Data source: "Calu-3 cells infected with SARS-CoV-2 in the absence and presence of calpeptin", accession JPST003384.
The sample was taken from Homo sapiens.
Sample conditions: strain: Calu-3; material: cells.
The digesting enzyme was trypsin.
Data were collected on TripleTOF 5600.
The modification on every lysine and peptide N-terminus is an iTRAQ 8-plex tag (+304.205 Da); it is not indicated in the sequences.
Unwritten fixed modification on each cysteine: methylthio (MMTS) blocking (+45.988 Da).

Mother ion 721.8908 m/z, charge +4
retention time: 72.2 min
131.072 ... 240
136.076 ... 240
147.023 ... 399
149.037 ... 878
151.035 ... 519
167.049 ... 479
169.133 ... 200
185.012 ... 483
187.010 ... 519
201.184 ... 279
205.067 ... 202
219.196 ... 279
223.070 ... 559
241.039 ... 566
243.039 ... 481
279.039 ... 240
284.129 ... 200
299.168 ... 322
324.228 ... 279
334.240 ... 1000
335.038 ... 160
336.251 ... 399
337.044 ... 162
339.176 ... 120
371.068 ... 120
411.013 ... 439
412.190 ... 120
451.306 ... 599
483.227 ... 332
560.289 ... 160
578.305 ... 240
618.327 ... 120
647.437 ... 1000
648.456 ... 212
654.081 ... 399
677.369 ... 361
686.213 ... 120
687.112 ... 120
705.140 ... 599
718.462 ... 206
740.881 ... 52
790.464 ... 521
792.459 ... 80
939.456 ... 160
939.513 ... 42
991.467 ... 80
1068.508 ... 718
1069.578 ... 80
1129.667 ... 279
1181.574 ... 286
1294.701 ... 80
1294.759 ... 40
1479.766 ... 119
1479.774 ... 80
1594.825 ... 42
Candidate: DGTVLCELINALYPEGQAPVK
Est. probability: 0.90
PTMs: only the fixed ones; Theoretical neutral mass: 2883.5336 Da; Error: +0.2 ppm; Explained intensity: 26%; Bonds covered: 9 of 20; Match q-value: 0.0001; Protein match: Transgelin-2 (TAGLN2, P37802); Protein's organism: Homo sapiens; Measured neutral mass: 2883.534 Da
Peak annotations:
  647.44 y3
  1068.51 b7
  790.46 b5
  677.37 b4
  1181.57 b8
  324.23 y3²⁺
  1129.67 y8
  136.08 Imm-Y
  578.31 b3
  939.46 b6
  560.29 b3-H2O
  1479.77 b11